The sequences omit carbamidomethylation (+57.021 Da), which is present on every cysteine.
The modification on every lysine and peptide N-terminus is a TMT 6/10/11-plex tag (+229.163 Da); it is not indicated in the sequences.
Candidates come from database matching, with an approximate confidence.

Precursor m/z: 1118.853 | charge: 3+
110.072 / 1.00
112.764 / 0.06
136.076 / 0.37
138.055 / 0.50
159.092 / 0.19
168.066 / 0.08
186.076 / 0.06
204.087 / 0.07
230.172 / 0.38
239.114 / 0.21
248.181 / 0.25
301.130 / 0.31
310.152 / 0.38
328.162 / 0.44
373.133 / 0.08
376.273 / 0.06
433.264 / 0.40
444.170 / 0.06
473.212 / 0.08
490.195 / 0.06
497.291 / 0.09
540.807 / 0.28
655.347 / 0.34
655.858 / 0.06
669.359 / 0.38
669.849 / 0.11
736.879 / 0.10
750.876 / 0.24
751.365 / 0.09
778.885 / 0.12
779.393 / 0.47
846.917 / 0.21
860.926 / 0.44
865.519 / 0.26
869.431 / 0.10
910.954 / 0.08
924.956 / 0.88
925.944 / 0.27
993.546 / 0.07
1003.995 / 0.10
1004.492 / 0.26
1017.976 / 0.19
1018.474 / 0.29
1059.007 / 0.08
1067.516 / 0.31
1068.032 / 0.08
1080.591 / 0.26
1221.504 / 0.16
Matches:
1) YKDQSPCYGYQWVSAENEEAYHTA, 90%
Formula: C144[13C]8H214N34[15N]2O48S; Theoretical neutral mass: 3353.5341 Da; Matched intensity: 68%; Cleavages seen: 10 of 23; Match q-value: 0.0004; Protein: Alpha-2-macroglobulin (A2M, A0ABI7YCN6); Precursor neutral mass: 3353.537 Da; Specificity: one end was not made by the enzyme; Residues whose order the peaks leave open: Y1-D3, P6-C7, W12-V13, S14-Y21, H22-A24
Assignments: 328.162 (y3 +HTA); 1221.504 (y11); 865.519 (b3 +YKD); 433.264 (b3(2+)); 497.291 (b4(2+) +Q); 1080.591 (b5 +S); 540.807 (b5(2+)); 669.359 (b7(2+) +PC); 750.876 (b8(2+) +Y); 779.393 (b9(2+) +G); 860.926 (b10(2+) +Y); 924.956 (b11(2+) +Q); 1067.516 (b13(2+) +WV); 310.152 (y3-H2O); 473.212 (y4-H2O); 1059.007 (b13-NH3(2+)); 239.114 (int HT); 301.130 (int YH); 373.133 (int ENE); 444.170 (int AENE); 110.072 (H immonium); 136.076 (Y immonium); 159.092 (W immonium); 230.172 (tag ion)

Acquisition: This one is from Felis catus. Sample details: material: serum. Protein digestion was performed with trypsin. For these measurements the instrument was Q Exactive.